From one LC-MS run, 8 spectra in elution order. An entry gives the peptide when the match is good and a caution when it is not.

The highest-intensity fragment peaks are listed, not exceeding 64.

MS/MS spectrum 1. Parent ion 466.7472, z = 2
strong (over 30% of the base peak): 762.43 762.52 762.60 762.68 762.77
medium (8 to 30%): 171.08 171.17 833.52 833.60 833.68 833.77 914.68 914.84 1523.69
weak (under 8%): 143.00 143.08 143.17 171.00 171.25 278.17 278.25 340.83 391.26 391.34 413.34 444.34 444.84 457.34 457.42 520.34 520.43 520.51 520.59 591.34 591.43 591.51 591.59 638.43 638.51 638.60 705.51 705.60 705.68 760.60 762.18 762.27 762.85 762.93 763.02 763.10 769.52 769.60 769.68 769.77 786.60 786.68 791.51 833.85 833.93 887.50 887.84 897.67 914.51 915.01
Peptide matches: {"VAGNAEIMK": "90%"}
Formula: C39H69N11O13S
Monoisotopic mass: 931.4797 Da
Cleavages seen: 8 of 8
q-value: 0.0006
From protein: L-lactate dehydrogenase (ldh, P62054)
Precursor neutral mass: 931.480 Da
Assigned peaks: {"y2": 278.17, "y3": 391.34, "y4": 520.51, "y5": 591.51, "y6": 705.60, "y7": 762.60, "y8": 833.68, "b2": 171.08, "b5": 413.34, "b8": 786.60, "b7-NH3": 638.51, "b8-NH3": 769.68, "a2": 143.17}

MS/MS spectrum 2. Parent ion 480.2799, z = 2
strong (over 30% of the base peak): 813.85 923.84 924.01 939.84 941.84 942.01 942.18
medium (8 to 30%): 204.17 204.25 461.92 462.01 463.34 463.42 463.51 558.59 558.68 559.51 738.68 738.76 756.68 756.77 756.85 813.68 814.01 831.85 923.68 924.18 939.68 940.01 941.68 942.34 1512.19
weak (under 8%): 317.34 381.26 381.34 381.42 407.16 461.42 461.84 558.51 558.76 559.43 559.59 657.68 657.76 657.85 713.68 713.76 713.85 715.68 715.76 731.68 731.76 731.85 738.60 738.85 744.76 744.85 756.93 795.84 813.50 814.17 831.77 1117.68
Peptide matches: {"AGSSVQLLGK": "90%"}
Formula: C41H74N12O14
Monoisotopic mass: 958.5447 Da
Cleavages seen: 7 of 9
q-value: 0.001
From protein: Large ribosomal subunit protein uL2 (rplB, Q6MSM8)
Precursor neutral mass: 958.545 Da
Assigned peaks: {"y2": 204.17, "y3": 317.34, "y5": 558.68, "y6": 657.76, "y7": 744.76, "y8": 831.85, "b8": 756.77, "b9": 813.85, "b8-H2O": 738.76, "b9-H2O": 795.84}

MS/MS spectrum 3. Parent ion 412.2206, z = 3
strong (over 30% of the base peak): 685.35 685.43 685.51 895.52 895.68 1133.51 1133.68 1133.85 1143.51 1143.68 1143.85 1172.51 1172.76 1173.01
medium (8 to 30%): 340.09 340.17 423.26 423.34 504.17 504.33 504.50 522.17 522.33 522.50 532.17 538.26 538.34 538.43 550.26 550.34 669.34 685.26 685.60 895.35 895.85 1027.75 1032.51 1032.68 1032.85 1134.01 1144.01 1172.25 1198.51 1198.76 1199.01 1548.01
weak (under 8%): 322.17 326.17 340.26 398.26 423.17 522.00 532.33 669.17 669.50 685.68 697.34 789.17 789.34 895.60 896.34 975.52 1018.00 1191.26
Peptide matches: {"TTHPIFDYIK": "99%"}
Formula: C59H87N13O16
Monoisotopic mass: 1233.6394 Da
Cleavages seen: 7 of 9
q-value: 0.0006
From protein: CTP synthase (pyrG, Q6MUA3)
Precursor neutral mass: 1233.640 Da
Assigned peaks: {"y3": 423.26, "y4": 538.34, "y5": 685.43, "y7": 895.52, "y8": 1032.68, "y9": 1133.68, "b3": 340.17, "b5": 550.34, "b6": 697.34, "b8": 975.52, "b3-H2O": 322.17, "b5-H2O": 532.33}

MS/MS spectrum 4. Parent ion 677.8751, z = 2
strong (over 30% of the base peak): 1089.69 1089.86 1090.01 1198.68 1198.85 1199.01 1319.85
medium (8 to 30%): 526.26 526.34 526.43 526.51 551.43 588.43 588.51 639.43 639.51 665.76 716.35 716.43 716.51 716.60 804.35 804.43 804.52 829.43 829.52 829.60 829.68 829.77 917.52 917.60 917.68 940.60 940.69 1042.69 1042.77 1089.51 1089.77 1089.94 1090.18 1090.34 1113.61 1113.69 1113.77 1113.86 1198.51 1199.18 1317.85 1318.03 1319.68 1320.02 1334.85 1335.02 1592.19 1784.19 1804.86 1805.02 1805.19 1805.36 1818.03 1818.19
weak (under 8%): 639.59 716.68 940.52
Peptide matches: {"[+57.0215]-ALANVLQENGLR": "40%"}
Precursor neutral mass: 1353.736 Da
Assigned peaks: {"y5": 588.43, "y6": 716.51, "y7": 829.60, "y9": 1042.69, "y10": 1113.77, "b5": 526.34, "b6": 639.51}

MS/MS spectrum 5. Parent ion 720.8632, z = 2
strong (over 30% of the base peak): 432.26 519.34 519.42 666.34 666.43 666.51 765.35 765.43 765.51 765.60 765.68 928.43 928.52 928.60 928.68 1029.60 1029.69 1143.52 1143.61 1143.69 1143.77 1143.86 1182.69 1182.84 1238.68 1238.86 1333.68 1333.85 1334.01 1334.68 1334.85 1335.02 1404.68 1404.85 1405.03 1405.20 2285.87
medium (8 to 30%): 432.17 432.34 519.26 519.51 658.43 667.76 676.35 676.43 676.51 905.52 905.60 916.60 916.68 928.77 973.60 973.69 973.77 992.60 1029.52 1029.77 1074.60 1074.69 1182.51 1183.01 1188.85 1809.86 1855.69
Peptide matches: {"SPINTYVFSPM[+57.0215]K": "35%"}
Precursor neutral mass: 1439.712 Da
Assigned peaks: {"y3": 432.26, "y4": 519.34, "y5": 666.43, "y6": 765.51, "y7": 928.52, "y8": 1029.69, "y9": 1143.69, "b6": 676.43, "b6-H2O": 658.43, "b8-NH3": 905.52, "b9-NH3": 992.60}

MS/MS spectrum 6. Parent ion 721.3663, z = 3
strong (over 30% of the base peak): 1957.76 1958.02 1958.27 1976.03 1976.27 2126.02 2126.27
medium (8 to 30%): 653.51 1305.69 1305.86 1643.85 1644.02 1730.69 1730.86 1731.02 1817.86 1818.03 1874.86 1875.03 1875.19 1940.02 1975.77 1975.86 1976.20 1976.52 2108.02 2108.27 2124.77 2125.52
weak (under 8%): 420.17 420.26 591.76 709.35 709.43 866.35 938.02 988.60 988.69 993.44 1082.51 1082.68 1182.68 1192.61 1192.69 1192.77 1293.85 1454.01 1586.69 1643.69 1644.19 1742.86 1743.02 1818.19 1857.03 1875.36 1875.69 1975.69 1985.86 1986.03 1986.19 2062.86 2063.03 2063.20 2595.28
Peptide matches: {"VSTGSSGNNYLILHLADSTGR": "45%"}
Precursor neutral mass: 2161.077 Da
Assigned peaks: {"y4": 420.26, "y10": 1082.51, "y14": 1586.69, "y15": 1644.02, "y16": 1730.86, "y16^2+": 866.35, "y17": 1818.03, "y18": 1875.03, "y18^2+": 938.02, "y19": 1976.03, "y19^2+": 988.60, "y20": 2063.03, "b17": 1742.86, "y18-H2O": 1857.03, "y19-H2O^3+ or b13^2+": 653.51}

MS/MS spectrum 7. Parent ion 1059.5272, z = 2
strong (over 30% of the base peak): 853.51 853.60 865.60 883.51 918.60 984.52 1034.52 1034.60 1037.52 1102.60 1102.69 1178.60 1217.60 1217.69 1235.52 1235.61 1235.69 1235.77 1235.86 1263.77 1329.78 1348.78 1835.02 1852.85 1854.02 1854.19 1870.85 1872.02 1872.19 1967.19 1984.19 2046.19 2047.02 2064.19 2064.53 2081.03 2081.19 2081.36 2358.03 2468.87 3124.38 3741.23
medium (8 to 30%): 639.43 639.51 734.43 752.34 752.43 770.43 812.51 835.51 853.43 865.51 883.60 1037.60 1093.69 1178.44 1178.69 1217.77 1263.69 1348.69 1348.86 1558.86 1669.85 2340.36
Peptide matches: {"EISVLEVIGTNQTDDKELD": "90%"}
Formula: C89H148N22O37
Monoisotopic mass: 2117.0376 Da
Cleavages seen: 6 of 18
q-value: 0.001
From protein: DNA-directed RNA polymerase subunit alpha (rpoA, Q6MSP9)
Precursor neutral mass: 2117.040 Da
Assigned peaks: {"y6": 734.43, "y7": 835.51, "y10": 1178.60, "y11": 1235.61, "y12": 1348.78, "b7": 770.43, "b8": 883.51, "b17": 1872.02, "y11-H2O": 1217.77, "y14-H2O": 1558.86, "b7-H2O": 752.43, "b8-H2O": 865.60, "b18-H2O": 1967.19}

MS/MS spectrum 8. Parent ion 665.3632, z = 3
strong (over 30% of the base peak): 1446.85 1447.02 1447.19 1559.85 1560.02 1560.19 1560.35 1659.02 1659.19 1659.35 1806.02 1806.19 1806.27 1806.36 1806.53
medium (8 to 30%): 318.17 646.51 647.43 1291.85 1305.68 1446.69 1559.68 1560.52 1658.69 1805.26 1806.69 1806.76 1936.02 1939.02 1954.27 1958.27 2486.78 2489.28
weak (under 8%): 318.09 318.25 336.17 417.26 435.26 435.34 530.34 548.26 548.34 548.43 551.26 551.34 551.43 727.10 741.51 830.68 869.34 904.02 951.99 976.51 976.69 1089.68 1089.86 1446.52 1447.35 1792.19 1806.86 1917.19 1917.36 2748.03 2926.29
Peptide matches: {"STFVLDNQLNLLKE[+57.0215]FR": "25%", "STFVLDNQLNLLK[+57.0215]EFR": "15%"}
The peaks do not settle the modification site.
Precursor neutral mass: 1993.068 Da
Assigned peaks, taking the likeliest candidate: {"y7": 976.69, "y8": 1089.86, "y11": 1447.02, "y12": 1560.02, "y13": 1659.19, "y14": 1806.36, "b3": 336.17, "b4": 435.26, "b5": 548.43, "b3-H2O": 318.17, "b4-H2O": 417.26, "b5-H2O": 530.34, "b6-NH3": 646.51}

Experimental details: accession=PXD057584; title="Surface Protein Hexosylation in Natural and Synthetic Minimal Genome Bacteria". The study covers Mycoplasmoides genitalium G37 and Mycoplasma mycoides subsp. capri str. GM12. Stationary-phase cells grown in SP4 with maltose, PBS-washed, osmotically lysed, membranes pelleted at 36,000 x g; Rapigest, reduction/alkylation, trypsin/Lys-C digest, C18 cleanup; nanoLC C18 on Orbitrap Velos Pro, top-18 CID DDA. Recorded for this sample: strain: JCVI-Syn3A; material: membrane-enriched cell fraction; genotype: synthetic minimal genome; medium: SP4 medium with 3 mg/mL maltose; time: stationary phase; extract: trypsin/Lys-C digest, C18 cleanup. Proteins were proteolysed with trypsin. MS/MS acquired on LTQ Orbitrap Velos Pro. Low-resolution MS/MS; allow 0.5 m/z on fragment masses.